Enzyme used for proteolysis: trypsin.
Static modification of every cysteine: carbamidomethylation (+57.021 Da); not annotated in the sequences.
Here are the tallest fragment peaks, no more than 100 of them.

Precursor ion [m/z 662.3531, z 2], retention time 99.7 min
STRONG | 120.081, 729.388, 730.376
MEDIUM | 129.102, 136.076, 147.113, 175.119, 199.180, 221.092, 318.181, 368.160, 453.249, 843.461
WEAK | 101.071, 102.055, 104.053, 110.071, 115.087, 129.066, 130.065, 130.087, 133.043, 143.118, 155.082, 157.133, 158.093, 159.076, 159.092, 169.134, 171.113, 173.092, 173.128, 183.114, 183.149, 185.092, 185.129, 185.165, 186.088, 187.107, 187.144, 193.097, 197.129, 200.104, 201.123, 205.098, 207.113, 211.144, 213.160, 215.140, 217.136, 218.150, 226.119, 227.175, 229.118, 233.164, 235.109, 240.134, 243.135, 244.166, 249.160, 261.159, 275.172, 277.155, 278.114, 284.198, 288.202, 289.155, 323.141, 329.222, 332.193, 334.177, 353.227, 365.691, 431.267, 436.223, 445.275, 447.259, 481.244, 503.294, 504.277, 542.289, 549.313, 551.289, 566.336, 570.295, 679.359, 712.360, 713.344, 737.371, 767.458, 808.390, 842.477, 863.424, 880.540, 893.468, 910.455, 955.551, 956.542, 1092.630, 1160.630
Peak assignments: y6 = 730.376, immonium F = 120.081, immonium Y = 136.076, b3 = 368.160, y7 = 843.461, y1 = 175.119, int(GFL) = 318.181, a4 = 453.249, int(LL-CO) = 199.180, b2 = 221.092, b4 = 481.244, y8 = 956.542, int(LL) = 227.175, int(FL) = 261.159, int(FL-CO) = 233.164, int(GFLL) = 431.267, immonium E = 102.055, y2 = 288.202, y4 = 504.277, int(Q[+0.9840]I) = 243.135, y6 2+ = 365.691, int(Q[+0.9840]I-CO) = 215.140, int(GF) = 205.098, y6-NH3 = 713.344, y10 = 1160.630, a2 = 193.097, int(LP-CO) = 183.149, y1-NH3 = 158.093, y6-H2O = 712.360, int(LP) = 211.144
Proposed sequence: YGFLLPESQ[+0.9840]IR
ID confidence: 95%
Next best: nothing close
Molecular formula: C62H94N14O18
Mass error: +3.5 ppm
Explained intensity: 56%
Backbone bonds with an ion: 8 of 10
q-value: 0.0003
Protein match: Carboxypeptidase B (CPB1, P15086)
Residues: 385-395
Protein's organism: Homo sapiens
Precursor neutral mass: 1322.692 Da
Order not fixed by the main ion series: P6-E7, S8-Q9